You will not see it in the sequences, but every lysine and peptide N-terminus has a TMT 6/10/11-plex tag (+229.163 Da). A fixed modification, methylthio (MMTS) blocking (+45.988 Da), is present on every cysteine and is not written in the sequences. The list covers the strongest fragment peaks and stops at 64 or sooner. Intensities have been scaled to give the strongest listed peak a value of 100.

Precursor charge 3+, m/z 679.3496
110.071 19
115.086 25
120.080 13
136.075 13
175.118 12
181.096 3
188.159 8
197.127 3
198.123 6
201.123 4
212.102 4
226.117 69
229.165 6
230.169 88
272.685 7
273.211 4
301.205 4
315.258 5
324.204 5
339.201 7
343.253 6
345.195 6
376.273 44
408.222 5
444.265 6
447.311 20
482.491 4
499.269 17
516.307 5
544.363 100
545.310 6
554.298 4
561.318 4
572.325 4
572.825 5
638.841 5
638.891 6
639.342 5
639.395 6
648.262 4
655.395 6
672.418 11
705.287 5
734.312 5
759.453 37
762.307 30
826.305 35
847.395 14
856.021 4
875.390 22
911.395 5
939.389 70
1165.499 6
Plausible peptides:
1. M[Oxidation]ADCGGLPQISQPAK: 99%
Elemental formula: C80[13C]8H148N20[15N]2O26S3; Theoretical neutral mass: 2035.0306 Da; Mass error: -1.8 ppm; Cleavages seen: 7 of 14; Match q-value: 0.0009; Observed mass: 2035.027 Da
Identified fragments:
110.071 19 "?"
115.086 25 "?"
120.080 13 "?"
136.075 13 "?"
175.118 12 "?"
181.096 3 "?"
188.159 8 "?"
197.127 3 "?"
198.123 6 "int(PQ-CO)"
201.123 4 "int(IS)"
212.102 4 "?"
226.117 69 "int(PQ)"
229.165 6 "?"
230.169 88 "cleaved tag"
272.685 7 "y3++"
273.211 4 "?"
301.205 4 "?"
315.258 5 "?"
324.204 5 "?"
339.201 7 "int(LPQ)"
343.253 6 "?"
345.195 6 "?"
376.273 44 "y1+"
408.222 5 "?"
444.265 6 "?"
447.311 20 "y2+"
482.491 4 "?"
499.269 17 "b3-CH4SO+"
516.307 5 "?"
544.363 100 "y3+"
545.310 6 "?"
554.298 4 "?"
561.318 4 "?"
572.325 4 "?"
572.825 5 "?"
638.841 5 "?"
638.891 6 "?"
639.342 5 "?"
639.395 6 "?"
648.262 4 "b4-CH4SO+"
655.395 6 "y4-NH3+"
672.418 11 "y4+"
705.287 5 "b5-CH4SO+"
734.312 5 "?"
759.453 37 "y5+"
762.307 30 "b6-CH4SO+"
826.305 35 "b6+"
847.395 14 "?"
856.021 4 "?"
875.390 22 "b7-CH4SO+"
911.395 5 "a7+"
939.389 70 "b7+"
1165.499 6 "?"

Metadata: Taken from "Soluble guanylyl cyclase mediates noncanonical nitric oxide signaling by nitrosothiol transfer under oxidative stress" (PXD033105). Species in the dataset: Mus musculus and Rattus norvegicus. Protein digestion was performed with trypsin. MS instrument: Q Exactive HF.